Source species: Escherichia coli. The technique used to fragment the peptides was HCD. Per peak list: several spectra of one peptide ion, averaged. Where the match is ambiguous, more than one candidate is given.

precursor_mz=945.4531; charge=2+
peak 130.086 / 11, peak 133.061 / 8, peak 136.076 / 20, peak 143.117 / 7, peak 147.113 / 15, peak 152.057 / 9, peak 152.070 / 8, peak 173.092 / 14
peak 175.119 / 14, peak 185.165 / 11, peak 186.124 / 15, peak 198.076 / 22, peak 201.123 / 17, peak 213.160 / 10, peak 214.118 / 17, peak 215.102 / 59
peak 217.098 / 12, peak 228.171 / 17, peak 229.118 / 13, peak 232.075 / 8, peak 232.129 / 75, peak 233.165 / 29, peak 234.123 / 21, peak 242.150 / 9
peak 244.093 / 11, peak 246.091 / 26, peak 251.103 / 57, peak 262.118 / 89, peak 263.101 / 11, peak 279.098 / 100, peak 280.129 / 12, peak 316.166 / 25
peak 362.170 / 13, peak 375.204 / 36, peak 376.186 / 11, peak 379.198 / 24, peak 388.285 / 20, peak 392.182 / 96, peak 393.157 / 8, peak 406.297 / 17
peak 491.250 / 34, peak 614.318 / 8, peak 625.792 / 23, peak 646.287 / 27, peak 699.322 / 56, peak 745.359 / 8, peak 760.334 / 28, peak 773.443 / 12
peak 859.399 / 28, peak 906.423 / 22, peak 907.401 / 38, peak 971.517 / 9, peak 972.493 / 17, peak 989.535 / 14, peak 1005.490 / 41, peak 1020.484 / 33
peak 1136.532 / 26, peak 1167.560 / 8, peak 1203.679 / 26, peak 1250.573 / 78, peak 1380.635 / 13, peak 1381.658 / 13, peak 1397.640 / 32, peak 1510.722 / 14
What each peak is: 279.098 b(2), 392.182 b(3), 491.250 b(4), 906.423 b(8), 1005.490 b(9), 1136.532 b(10), 1250.573 b(11), 625.792 b(11)(2+), 1397.640 b(12), 699.322 b(12)(2+), 1510.722 b(13), 215.102 y(2)-H2O, 362.170 y(3)-H2O, 1381.658 y(12)-H2O, 251.103 a(2), 375.204 int(NFL), 376.186 int(LFN[Deamidated]), 393.157 int(MNF), 136.076 imm(Y)
Best candidate: DYIVKDGDVMNFLFN[Deamidated]V
Reliability: 98%
Runners-up: none found
PTMs: deamidation on N15 | Molecular formula: C87H128N18O27S | Calculated mass: 1888.8917 Da | Source protein: Ribosome-binding ATPase YchF (ychF, P0ABU2) | Protein positions: 348-363 | Order not shown by the fragments: D1-Y2, K5-D8, F14-V16